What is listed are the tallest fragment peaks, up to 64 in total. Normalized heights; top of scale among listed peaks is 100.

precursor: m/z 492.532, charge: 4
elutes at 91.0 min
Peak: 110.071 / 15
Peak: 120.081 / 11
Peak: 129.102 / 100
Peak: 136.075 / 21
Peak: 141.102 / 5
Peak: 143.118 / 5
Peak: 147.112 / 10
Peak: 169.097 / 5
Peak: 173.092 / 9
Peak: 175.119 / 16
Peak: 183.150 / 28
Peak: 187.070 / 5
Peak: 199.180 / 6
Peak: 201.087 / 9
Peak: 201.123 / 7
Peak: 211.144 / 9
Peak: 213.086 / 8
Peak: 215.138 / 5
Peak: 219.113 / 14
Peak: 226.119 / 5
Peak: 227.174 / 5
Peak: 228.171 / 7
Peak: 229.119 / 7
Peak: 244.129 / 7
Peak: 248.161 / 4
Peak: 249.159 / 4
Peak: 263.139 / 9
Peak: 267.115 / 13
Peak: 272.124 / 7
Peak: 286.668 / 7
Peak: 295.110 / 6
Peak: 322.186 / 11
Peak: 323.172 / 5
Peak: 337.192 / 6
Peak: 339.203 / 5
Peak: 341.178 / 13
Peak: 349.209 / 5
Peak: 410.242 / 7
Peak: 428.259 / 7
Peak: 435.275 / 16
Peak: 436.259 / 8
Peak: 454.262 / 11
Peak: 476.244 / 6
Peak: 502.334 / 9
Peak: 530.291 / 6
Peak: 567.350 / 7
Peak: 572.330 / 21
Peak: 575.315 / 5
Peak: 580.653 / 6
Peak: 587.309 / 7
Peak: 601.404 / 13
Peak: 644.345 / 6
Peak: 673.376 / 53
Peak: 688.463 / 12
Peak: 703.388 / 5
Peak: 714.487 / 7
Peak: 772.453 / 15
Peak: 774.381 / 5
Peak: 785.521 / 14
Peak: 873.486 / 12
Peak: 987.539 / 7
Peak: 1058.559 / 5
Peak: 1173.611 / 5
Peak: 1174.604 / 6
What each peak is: immonium H at 110.071 | immonium F at 120.081 | y1+ at 175.119 | b2-NH3+ at 211.144 | b2+ at 228.171 | y4++ at 286.668 | y2+ at 322.186 | y5++ at 337.192 | y3+ at 435.275 | int(PDKLL) at 567.350 | y4+ at 572.330 | y15+++ at 580.653 | y10++ at 587.309 | y5+ at 673.376 | y6+ at 772.453 | y7+ at 873.486 | y8+ at 987.539 | y9+ at 1058.559 | y10+ at 1173.611 | y10+ 13C at 1174.604
Best hit: KVPDKLLDANTVTHLFR (0.99)
Cleavages seen: 11 of 16
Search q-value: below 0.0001
Protein match: Proteasome subunit alpha type (DPMN_093928, A0A9D4R1C7)
Protein positions: 55-71
Neutral mass: 1966.099 Da
Order not shown by the fragments: K1-V2, P3-L7

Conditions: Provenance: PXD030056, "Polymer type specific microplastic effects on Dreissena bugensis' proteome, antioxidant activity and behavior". The sample derives from Dreissena rostriformis bugensis. Recorded for this sample: material: digestive gland. Digestion protease: trypsin. The mass spectrometer was Q Exactive HF-X.